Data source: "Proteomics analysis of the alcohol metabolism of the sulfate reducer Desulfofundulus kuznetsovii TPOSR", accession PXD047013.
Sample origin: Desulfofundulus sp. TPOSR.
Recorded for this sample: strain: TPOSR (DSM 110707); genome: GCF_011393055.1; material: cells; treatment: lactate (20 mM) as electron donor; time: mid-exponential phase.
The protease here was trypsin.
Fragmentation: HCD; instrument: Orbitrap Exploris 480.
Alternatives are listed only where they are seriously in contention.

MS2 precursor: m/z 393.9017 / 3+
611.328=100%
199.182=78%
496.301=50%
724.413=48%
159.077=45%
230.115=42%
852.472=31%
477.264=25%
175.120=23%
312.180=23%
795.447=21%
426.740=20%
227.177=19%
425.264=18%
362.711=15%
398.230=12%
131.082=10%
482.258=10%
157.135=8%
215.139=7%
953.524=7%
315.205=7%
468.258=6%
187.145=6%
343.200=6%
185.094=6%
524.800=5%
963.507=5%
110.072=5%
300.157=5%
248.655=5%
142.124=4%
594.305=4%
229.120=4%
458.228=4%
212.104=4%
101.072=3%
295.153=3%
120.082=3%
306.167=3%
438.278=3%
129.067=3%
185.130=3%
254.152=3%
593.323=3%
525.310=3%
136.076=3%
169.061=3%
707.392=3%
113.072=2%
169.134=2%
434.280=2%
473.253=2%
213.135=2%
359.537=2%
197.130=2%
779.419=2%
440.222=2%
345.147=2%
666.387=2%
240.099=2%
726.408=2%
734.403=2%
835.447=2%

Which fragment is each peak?
101.072 internal-GA-CO | 110.072 immonium H | 129.067 internal-GA | 131.082 internal-TG-CO | 157.135 internal-AL-CO | 159.077 internal-TG | 175.120 y1 | 185.130 internal-AL | 187.145 internal-LT-CO | 197.130 internal-LT-H2O | 199.182 a2 | 212.104 internal-TGA-H2O | 213.135 y3++ | 215.139 internal-LT | 227.177 b2 | 229.120 internal-LD | 230.115 internal-TGA | 248.655 y4++ | 295.153 y2-NH3 | 300.157 internal-ALD | 306.167 y5++ | 312.180 y2 | 343.200 internal-LTGA | 362.711 y6++ | 398.230 y7++ | 425.264 y3 | 426.740 y8++ | 438.278 b5-H2O | 468.258 y9-H2O++ | 477.264 y9++ | 496.301 y4 | 524.800 y10-H2O++ | 593.323 y5-H2O | 594.305 y5-NH3 | 611.328 y5 | 666.387 b7-H2O | 707.392 y6-NH3 | 724.413 y6 | 795.447 y7 | 835.447 y8-NH3 | 852.472 y8 | 953.524 y9

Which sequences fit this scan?
LLTGALDALHR (99%)

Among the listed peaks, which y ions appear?
y1, y2, y3, y4, y5, y6, y7, y8 and y9.

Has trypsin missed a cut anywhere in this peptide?
None were missed.

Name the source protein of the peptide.
6,7-dimethyl-8-ribityllumazine synthase (ribH, A0A6N7IVU4, Desulfofundulus thermobenzoicus), residues 31 to 41 (other genes whose proteins hold it: 1).